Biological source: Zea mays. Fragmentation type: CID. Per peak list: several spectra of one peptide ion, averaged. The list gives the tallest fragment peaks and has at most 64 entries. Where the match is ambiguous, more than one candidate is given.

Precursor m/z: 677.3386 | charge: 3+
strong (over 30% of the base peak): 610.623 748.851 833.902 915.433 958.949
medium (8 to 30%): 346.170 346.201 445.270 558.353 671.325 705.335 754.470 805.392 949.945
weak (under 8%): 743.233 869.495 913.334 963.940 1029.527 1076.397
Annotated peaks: 915.433 is y16++, 833.902 is y15++, 958.949 is y17++, 748.851 is y13++, 610.623 is y16+++, 754.470 is y7, 805.392 is y14++, 558.353 is y5, 346.201 is y3, 671.325 is precursor-H2O+++, 445.270 is y4, 705.335 is y12++, 949.945 is y17-H2O++, 346.170 is b3-H2O, 1029.527 is y9, 869.495 is y8
Suggested sequence: LSYGLSQDHC[Carbamidomethyl]DPVLVAQK - very strong, 99%
Mods: carbamidomethylation on C10; Molecular formula: C88H140N24O29S; Intensity explained: 95%; Backbone bonds with an ion: 12 of 17